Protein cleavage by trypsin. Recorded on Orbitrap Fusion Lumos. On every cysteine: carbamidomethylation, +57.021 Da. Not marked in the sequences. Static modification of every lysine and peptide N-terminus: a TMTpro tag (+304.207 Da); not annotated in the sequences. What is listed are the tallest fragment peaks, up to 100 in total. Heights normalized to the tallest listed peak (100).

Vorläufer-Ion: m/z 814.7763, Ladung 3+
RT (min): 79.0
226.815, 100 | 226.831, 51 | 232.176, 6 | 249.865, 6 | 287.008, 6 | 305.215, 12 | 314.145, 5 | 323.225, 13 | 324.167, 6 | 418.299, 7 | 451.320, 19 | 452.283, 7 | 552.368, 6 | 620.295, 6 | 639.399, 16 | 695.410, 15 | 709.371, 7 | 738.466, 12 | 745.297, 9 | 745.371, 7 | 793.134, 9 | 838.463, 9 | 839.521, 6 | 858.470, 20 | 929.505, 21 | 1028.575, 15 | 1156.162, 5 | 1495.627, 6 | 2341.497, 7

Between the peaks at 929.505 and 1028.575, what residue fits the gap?
The distance between the peaks is 99.070, which fits the residue mass of valine (V), 99.068.

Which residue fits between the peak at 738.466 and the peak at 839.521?
Taking the difference yields 101.055, in agreement with threonine (T), residue mass 101.048.

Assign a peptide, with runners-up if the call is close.
FSVGYAVQNFDATVSTK (firm)

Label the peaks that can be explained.
451.320 = y1; 552.368 = y2; 639.399 = y3; 738.466 = y4; 839.521 = y5; 452.283 = b1; 695.410 = b4; 858.470 = b5; 929.505 = b6; 1028.575 = b7; 305.215 = cleaved tag